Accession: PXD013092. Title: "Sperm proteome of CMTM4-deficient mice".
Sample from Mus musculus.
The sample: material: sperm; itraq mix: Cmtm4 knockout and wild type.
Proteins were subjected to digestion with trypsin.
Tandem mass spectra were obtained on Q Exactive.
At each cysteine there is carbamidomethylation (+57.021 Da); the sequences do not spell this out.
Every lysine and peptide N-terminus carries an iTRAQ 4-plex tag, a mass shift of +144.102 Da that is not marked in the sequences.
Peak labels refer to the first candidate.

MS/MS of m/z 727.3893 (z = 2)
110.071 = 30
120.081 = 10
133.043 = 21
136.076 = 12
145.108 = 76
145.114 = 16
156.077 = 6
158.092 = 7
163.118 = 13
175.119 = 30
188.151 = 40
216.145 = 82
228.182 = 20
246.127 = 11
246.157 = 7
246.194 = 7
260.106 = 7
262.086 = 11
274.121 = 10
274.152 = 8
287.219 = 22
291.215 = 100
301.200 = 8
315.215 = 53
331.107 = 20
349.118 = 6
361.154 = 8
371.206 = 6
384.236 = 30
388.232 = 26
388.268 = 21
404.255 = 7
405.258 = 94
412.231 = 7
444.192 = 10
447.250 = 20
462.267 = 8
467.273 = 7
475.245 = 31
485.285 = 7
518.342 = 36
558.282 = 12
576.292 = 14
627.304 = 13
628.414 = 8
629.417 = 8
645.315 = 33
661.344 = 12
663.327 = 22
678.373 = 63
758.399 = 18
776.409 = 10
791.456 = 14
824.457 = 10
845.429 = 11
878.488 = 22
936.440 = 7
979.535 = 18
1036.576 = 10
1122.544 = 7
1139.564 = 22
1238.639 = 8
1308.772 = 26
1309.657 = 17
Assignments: 291.22 (y1), 405.26 (y2), 518.34 (y3), 678.37 (y4), 791.46 (y5), 878.49 (y6), 979.54 (y7), 1139.56 (y8), 1238.64 (y9), 216.15 (b1), 315.22 (b2), 475.25 (b3), 576.29 (b4), 663.33 (b5), 776.41 (b6), 936.44 (b7), 388.23 (y2-17), 661.34 (y4-17), 1122.54 (y8-17), 558.28 (b4-18), 645.32 (b5-18), 758.40 (b6-18), 188.15 (a1), 287.22 (a2), 447.25 (a3), 246.13 (int IC-28), 260.11 (int VC), 262.09 (int CT), 274.12 (int IC), 331.11 (int CTS-18), 349.12 (int CTS), 361.15 (int VCT), 133.04 (imm(C(cam))), 145.11 (whole tag)
Proposed peptide: AVCTSICINK
Estimated confidence: 99%
Modified residues: only the fixed ones; Calculated mass: 1452.7672 Da; Explained intensity: 72%; Cleavages seen: 9 of 9; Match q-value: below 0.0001; From protein: WAP four-disulfide core domain protein 6B (Wfdc6b, F6ULY1); Location: 132-141; Protein's organism: Mus musculus; Precursor neutral mass: 1452.764 Da